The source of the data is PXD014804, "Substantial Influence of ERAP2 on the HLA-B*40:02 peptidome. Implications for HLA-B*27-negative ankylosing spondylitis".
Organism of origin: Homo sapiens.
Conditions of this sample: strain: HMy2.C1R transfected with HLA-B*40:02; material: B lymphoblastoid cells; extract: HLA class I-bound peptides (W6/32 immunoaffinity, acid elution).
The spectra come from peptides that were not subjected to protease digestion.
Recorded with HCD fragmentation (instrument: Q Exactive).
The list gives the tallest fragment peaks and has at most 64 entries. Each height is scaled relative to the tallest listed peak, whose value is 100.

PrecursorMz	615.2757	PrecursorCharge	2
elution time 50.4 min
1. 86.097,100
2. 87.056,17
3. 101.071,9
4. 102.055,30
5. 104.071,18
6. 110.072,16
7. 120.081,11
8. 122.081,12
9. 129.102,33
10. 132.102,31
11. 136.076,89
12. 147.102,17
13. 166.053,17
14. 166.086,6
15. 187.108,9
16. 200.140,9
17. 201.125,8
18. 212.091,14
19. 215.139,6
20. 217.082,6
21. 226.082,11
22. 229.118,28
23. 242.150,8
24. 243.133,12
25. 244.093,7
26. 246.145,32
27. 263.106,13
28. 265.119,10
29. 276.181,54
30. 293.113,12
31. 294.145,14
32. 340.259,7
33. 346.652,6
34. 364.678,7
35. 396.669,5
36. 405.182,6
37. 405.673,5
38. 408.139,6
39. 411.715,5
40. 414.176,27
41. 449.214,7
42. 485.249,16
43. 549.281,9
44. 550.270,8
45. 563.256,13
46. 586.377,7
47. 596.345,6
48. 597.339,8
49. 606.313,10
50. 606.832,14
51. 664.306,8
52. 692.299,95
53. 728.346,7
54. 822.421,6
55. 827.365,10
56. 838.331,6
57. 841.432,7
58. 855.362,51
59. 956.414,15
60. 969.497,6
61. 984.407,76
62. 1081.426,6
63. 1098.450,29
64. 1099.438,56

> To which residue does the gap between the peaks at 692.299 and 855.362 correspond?
The observed gap, 163.063, agrees with the residue mass of tyrosine (Y), 163.063.

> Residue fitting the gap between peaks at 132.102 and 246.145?
That is a gap of 114.043, so it matches asparagine (N) (residue mass 114.043).

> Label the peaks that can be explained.
y1 132.102
y2 246.145
b3 449.214
b4 563.256
b5 692.299
b5++ 346.652
b6 855.362
b7 984.407
b8 1098.450
y2-NH3 229.118
b6-NH3 838.331
b8-NH3 1081.426
a5 664.306
a6 827.365
a7 956.414
internal-NE-H2O 226.082
internal-NE 244.093
internal-EY-CO 265.119
internal-EY 293.113
immonium L/I 86.097
immonium N 87.056
immonium E 102.055
immonium Y 136.076

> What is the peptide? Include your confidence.
REYNEYENI
Posterior probability: 0.99
Runners-up: nothing close

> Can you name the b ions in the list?
b3, b4, b5, b6, b7 and b8.

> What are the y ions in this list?
y1 and y2.

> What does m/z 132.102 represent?
m/z 132.102 is labelled y1, which refers to the last residue (I), charge 1+.